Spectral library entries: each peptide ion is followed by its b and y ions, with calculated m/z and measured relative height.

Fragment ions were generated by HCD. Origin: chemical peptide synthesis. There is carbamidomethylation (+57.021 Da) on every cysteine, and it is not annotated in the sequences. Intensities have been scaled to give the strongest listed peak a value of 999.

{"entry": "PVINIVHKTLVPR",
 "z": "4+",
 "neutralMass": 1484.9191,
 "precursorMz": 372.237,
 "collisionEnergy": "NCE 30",
 "mz": [136.589, 175.119, 197.128, 272.172, 310.213, 357.237, 371.240, 424.255, 425.767, 451.285, 475.301, 484.324, 501.808, 531.843, 537.340, 585.372, 588.864, 645.406, 713.467, 850.526],
 "intensity": [40, 360, 300, 999, 110, 40, 120, 330, 250, 30, 70, 90, 40, 10, 130, 260, 80, 30, 150, 40],
 "label": ["y2++", "y1+", "b2+", "y2+", "b3+", "y6++", "y3+", "b4+", "y7++", "b8++", "y8++", "y4+", "b9++", "y9++", "b5+", "y5+", "y10++", "y11++", "y6+", "y7+"]}

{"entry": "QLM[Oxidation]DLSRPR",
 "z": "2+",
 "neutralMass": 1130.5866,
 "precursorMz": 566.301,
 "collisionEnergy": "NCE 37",
 "mz": [175.119, 242.150, 272.172, 314.698, 372.212, 428.273, 445.729, 479.245, 502.271, 504.212, 515.305, 628.389, 743.416, 1003.535],
 "intensity": [300, 190, 529, 999, 120, 40, 30, 20, 50, 20, 140, 330, 160, 20],
 "label": ["y1+", "b2+", "y2+", "y5++", "y6++", "y3+", "y7++", "b8++", "y8++", "b4+", "y4+", "y5+", "y6+", "y8+"]}

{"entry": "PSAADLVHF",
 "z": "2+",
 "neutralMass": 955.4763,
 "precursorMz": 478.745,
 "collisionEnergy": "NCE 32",
 "mz": [166.086, 185.092, 256.129, 303.145, 327.166, 402.214, 442.193, 515.298, 555.277, 630.325, 654.346, 701.362, 772.399, 859.431],
 "intensity": [420, 240, 90, 999, 60, 140, 180, 50, 100, 50, 70, 110, 190, 420],
 "label": ["y1+", "b2+", "b3+", "y2+", "b4+", "y3+", "b5+", "y4+", "b6+", "y5+", "b7+", "y6+", "y7+", "y8+"]}

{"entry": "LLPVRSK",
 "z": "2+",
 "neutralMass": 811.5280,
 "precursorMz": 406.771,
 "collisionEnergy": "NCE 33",
 "mz": [147.113, 227.175, 234.145, 293.687, 390.246, 489.314, 586.367, 699.451],
 "intensity": [90, 70, 30, 529, 50, 140, 999, 30],
 "label": ["y1+", "b2+", "y2+", "y5++", "y3+", "y4+", "y5+", "y6+"]}

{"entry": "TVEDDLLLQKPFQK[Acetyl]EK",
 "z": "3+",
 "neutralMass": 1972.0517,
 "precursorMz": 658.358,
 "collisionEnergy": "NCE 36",
 "mz": [147.113, 201.123, 276.155, 409.724, 445.193, 446.261, 473.771, 574.320, 594.343, 650.885, 707.427, 721.388, 764.940, 818.441, 822.454, 886.975, 946.536, 1074.594, 1187.678, 1300.762],
 "intensity": [70, 360, 40, 20, 130, 170, 40, 110, 50, 60, 30, 90, 30, 999, 40, 70, 310, 110, 240, 80],
 "label": ["y1+", "b2+", "y2+", "y6++", "b4+", "y3+", "y7++", "y4+", "y9++", "y10++", "y11++", "y5+", "y12++", "y6+", "y13++", "y14++", "y7+", "y8+", "y9+", "y10+"]}

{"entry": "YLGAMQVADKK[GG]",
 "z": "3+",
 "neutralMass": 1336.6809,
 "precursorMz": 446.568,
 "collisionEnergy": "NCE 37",
 "mz": [261.156, 277.155, 334.176, 389.251, 405.213, 504.278, 536.254, 575.315, 664.312, 674.383, 802.442],
 "intensity": [160, 210, 420, 999, 300, 390, 100, 669, 30, 280, 30],
 "label": ["y1+", "b2+", "b3+", "y2+", "b4+", "y3+", "b5+", "y4+", "b6+", "y5+", "y6+"]}

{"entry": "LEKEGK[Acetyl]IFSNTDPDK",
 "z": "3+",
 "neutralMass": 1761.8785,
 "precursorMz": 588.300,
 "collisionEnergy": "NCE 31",
 "mz": [147.113, 243.134, 262.140, 359.193, 364.203, 371.229, 420.745, 462.209, 474.219, 500.271, 575.267, 689.310, 727.398, 760.883, 776.342, 825.404, 840.483, 923.411, 987.551, 1036.495, 1074.583, 1392.664],
 "intensity": [110, 140, 60, 999, 220, 30, 70, 20, 80, 70, 140, 290, 450, 260, 799, 130, 300, 659, 20, 140, 20, 20],
 "label": ["y1+", "b2+", "y2+", "y3+", "b6++", "b3+", "b7++", "y8++", "y4+", "b4+", "y5+", "y6+", "b6+", "y13++", "y7+", "y14++", "b7+", "y8+", "b8+", "y9+", "b9+", "y12+"]}

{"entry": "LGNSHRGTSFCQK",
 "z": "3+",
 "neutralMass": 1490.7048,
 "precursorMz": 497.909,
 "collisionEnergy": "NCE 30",
 "mz": [147.113, 171.113, 275.171, 285.156, 333.178, 435.202, 455.728, 492.240, 529.262, 560.769, 582.270, 604.285, 609.278, 661.307, 669.302, 673.307, 689.818, 827.372],
 "intensity": [40, 70, 20, 20, 10, 40, 10, 140, 20, 110, 20, 180, 50, 310, 30, 30, 999, 20],
 "label": ["y1+", "b2+", "y2+", "b3+", "b6++", "y3+", "b9++", "y8++", "b10++", "y9++", "y4+", "y10++", "b11++", "y11++", "y5+", "b12++", "y12++", "y7+"]}

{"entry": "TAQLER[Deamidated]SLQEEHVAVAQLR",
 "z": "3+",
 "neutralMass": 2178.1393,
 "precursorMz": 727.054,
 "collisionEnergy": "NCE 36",
 "mz": [173.092, 175.119, 288.203, 301.151, 414.235, 416.262, 447.269, 487.299, 511.791, 543.277, 576.312, 586.367, 640.341, 657.404, 696.883, 740.399, 756.473, 883.463, 893.532, 1022.574, 1151.617, 1279.675, 1392.759, 1479.791],
 "intensity": [340, 140, 50, 360, 60, 90, 150, 390, 20, 20, 90, 260, 100, 999, 190, 599, 519, 50, 430, 280, 310, 170, 60, 90],
 "label": ["b2+", "y1+", "y2+", "b3+", "b4+", "y3+", "y8++", "y4+", "y9++", "b5+", "y10++", "y5+", "y11++", "y6+", "y12++", "y13++", "y7+", "y15++", "y8+", "y9+", "y10+", "y11+", "y12+", "y13+"]}

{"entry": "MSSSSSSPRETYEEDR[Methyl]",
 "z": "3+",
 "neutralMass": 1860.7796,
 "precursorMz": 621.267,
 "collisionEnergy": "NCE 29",
 "mz": [189.135, 219.080, 304.162, 433.204, 562.247, 604.781, 648.297, 691.813, 735.329, 778.845, 822.361, 865.877],
 "intensity": [50, 150, 40, 10, 10, 50, 60, 160, 250, 300, 889, 999],
 "label": ["y1+", "b2+", "y2+", "y3+", "y4+", "y9++", "y10++", "y11++", "y12++", "y13++", "y14++", "y15++"]}

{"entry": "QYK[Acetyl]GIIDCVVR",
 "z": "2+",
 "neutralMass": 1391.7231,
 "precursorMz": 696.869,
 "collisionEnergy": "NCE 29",
 "mz": [175.119, 274.187, 292.129, 373.256, 462.235, 519.256, 533.286, 551.308, 632.340, 632.840, 648.313, 761.397, 874.482, 931.503, 1101.609, 1264.672],
 "intensity": [90, 50, 90, 20, 120, 10, 200, 110, 30, 40, 330, 669, 180, 999, 440, 30],
 "label": ["y1+", "y2+", "b2+", "y3+", "b3+", "b4+", "y4+", "y9++", "b5+", "y10++", "y5+", "y6+", "y7+", "y8+", "y9+", "y10+"]}

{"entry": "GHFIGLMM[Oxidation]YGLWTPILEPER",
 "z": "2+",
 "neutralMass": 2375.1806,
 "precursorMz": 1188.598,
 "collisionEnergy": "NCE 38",
 "mz": [175.119, 195.088, 342.156, 401.214, 455.240, 512.262, 530.257, 625.346, 643.341, 756.386, 853.478, 903.422, 954.525, 1140.605, 1253.689, 1310.710, 1473.774],
 "intensity": [150, 999, 999, 390, 60, 240, 80, 140, 80, 70, 360, 20, 130, 160, 70, 170, 120],
 "label": ["y1+", "b2+", "b3+", "y3+", "b4+", "b5+", "y4+", "b6+", "y5+", "b7+", "y7+", "b8+", "y8+", "y9+", "y10+", "y11+", "y12+"]}

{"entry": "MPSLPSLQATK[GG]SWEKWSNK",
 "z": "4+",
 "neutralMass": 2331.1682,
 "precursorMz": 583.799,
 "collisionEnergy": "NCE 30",
 "mz": [147.113, 229.101, 261.156, 316.133, 348.188, 429.217, 469.905, 493.584, 526.269, 532.762, 534.267, 613.301, 635.327, 653.831, 662.362, 704.354, 726.385, 734.383, 739.873, 791.405, 803.902, 854.444, 860.444, 903.960, 952.487, 977.484, 1052.545, 1064.516],
 "intensity": [170, 50, 150, 70, 180, 240, 30, 30, 60, 70, 190, 529, 360, 230, 130, 470, 160, 90, 999, 110, 260, 40, 120, 80, 420, 110, 50, 190],
 "label": ["y1+", "b2+", "y2+", "b3+", "y3+", "b4+", "y10+++", "y11+++", "b5+", "y8++", "y4+", "b6+", "y15+++", "y9++", "y5+", "y10++", "b7+", "y18+++", "y11++", "y6+", "y12++", "b8+", "y13++", "y14++", "y15++", "y7+", "y17++", "y8+"]}

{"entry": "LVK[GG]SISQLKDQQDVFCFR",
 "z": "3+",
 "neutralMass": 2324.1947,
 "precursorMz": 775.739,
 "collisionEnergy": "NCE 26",
 "mz": [175.119, 213.160, 322.187, 455.298, 482.218, 542.330, 550.253, 613.859, 629.286, 655.414, 671.814, 677.888, 728.355, 741.917, 792.385, 799.431, 835.901, 843.382, 848.965, 870.504, 892.443, 935.959, 971.440, 983.588, 1057.028, 1099.499, 1106.563, 1214.526, 1342.621],
 "intensity": [50, 200, 30, 370, 60, 50, 10, 50, 200, 60, 130, 40, 270, 50, 110, 90, 500, 190, 50, 60, 290, 999, 100, 70, 719, 80, 40, 120, 30],
 "label": ["y1+", "b2+", "y2+", "b3+", "y3+", "b4+", "y8++", "b10++", "y4+", "b5+", "y10++", "b11++", "y5+", "b12++", "y12++", "b13++", "y13++", "y6+", "b14++", "b7+", "y14++", "y15++", "y7+", "b8+", "y16++", "y8+", "y17++", "y9+", "y10+"]}